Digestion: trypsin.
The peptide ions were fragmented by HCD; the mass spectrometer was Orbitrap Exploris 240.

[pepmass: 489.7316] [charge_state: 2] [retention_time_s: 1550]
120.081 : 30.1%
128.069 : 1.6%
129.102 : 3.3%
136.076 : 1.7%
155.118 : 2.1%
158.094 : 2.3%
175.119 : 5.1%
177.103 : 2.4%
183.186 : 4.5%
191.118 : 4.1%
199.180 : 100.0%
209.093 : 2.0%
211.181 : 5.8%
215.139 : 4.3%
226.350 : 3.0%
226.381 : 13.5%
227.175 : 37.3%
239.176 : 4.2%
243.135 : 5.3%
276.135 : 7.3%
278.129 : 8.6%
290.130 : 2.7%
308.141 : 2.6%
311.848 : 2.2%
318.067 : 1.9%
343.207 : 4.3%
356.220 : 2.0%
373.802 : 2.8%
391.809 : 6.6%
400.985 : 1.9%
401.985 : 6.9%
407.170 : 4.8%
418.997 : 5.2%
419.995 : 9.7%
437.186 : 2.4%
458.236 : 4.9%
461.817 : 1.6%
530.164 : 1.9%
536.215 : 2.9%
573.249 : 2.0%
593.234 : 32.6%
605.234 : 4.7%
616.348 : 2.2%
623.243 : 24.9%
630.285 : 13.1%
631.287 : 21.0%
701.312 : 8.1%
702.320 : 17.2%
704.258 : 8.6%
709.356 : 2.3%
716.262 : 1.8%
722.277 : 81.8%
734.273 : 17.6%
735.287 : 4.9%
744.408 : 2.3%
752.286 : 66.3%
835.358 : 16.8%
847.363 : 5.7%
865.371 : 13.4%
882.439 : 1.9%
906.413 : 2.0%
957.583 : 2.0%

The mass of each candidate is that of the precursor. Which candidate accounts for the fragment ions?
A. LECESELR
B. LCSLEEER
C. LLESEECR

Answer: C (LLESEECR). Matched b and y ion counts: 3 for A, 2 for B and 9 for C.

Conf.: secure, 99%
Peaks accounted for: 158.09 y1-NH3 | 175.12 y1 | 199.18 a2 | 215.14 int(LE-CO) | 227.18 b2 | 243.14 int(LE) | 278.13 y2 | 356.22 b3 | 407.17 y3 | 536.22 y4 | 605.23 y5-H2O | 623.24 y5 | 734.27 y6-H2O | 752.29 y6 | 847.36 y7-H2O | 865.37 y7